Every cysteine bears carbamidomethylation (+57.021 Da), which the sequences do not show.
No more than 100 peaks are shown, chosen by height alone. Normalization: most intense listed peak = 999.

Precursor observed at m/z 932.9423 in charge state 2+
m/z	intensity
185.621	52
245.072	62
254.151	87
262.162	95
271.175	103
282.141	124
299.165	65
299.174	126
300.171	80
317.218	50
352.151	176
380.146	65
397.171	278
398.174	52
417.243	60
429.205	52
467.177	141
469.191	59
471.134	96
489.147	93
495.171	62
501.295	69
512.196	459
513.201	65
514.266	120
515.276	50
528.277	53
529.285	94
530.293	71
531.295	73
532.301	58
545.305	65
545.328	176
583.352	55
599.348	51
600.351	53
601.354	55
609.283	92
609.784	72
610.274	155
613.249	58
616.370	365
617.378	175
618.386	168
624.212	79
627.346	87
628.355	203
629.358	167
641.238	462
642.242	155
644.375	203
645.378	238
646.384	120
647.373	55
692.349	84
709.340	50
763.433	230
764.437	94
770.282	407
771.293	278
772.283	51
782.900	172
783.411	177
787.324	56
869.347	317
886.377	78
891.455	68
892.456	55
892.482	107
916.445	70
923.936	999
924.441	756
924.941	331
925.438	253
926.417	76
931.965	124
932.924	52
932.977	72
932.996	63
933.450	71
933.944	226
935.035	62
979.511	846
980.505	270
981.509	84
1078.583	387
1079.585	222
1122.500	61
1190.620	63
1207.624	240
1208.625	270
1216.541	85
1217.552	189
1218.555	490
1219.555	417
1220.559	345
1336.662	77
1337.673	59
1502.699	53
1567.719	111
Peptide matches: no peptide assigned
Neutral mass: 1863.870 Da

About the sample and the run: Species sampled: Homo sapiens. Recorded for this sample: strain: FreeStyle 293-F; material: cells; treatment: biotinylated GCGR agonist; dose: 1 µM; time: 10 min. The protease here was trypsin.